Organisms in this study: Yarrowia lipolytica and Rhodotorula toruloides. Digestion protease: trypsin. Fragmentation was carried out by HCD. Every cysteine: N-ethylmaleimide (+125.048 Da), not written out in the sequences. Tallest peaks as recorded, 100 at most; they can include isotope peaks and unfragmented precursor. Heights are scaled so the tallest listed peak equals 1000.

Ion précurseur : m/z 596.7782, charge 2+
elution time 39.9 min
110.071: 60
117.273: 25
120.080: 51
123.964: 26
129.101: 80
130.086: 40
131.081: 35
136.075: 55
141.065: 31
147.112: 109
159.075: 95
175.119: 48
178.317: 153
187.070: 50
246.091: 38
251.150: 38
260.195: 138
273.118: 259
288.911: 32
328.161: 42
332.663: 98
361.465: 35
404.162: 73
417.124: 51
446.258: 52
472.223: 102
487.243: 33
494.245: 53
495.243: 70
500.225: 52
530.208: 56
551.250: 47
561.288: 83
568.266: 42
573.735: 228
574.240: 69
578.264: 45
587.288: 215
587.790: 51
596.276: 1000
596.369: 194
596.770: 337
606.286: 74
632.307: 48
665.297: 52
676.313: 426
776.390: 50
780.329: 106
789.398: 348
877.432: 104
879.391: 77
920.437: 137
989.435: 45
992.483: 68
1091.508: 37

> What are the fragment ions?
y1+	147.112
y2+	260.195
y4+	446.258
y5+	561.288
y6+	676.313
y7+	789.398
y8+	920.437
y10+	1091.508
b2+	159.075
b3+	273.118
b4+	404.162
y1-H2O+	129.101
y1-NH3+	130.086
b2-H2O+	141.065
b5-NH3+	500.225
a2+	131.081
internal DA	187.070
internal NM	246.091
internal N[Deamidated]DAD	417.124

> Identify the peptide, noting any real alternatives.
TGNMLN[Deamidated]DADIK
Estimated probability: 99%
Other contenders: nothing close